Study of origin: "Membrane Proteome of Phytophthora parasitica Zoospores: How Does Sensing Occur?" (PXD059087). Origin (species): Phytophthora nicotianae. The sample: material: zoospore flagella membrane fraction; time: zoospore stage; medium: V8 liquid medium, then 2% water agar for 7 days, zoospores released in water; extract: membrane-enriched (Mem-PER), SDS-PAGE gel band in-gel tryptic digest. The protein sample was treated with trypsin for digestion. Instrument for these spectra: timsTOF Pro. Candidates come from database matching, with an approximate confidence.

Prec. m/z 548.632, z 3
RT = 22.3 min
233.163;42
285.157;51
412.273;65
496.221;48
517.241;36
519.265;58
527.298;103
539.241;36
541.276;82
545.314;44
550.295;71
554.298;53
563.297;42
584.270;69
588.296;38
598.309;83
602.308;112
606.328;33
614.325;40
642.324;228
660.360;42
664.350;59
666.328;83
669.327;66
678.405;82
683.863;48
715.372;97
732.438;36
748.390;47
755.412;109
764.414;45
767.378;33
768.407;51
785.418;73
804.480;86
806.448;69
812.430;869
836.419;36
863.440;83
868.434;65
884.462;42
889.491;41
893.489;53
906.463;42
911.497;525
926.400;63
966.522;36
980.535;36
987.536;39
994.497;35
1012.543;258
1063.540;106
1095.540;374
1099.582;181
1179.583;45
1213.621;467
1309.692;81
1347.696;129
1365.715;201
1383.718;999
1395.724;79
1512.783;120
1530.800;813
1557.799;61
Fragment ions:
mz,ion
412.273,y3
527.298,y4
642.324,y5
755.412,y6
812.430,y7
911.497,y8
1012.543,y9
1099.582,y10
550.295,y10++
1213.621,y11
1383.718,y13
1530.800,y14
545.314,b5
889.491,b9
893.489,y8-H2O
598.309,y11-H2O++
1309.692,y12-NH3
1365.715,y13-H2O
683.863,y13-NH3++
1512.783,y14-H2O
614.325,b6-H2O
715.372,b7-H2O
233.163,a2
285.157,internal-GIN
496.221,internal-DDHK
Putative IDs:
1) IFGINSTVGIDDHKK (99%)
Calculated monoisotopic mass: 1642.8679 Da
Share of listed intensity explained: 68%
Organism: Phytophthora nicotianae
Order taken from the database: G3-I4, H13-K15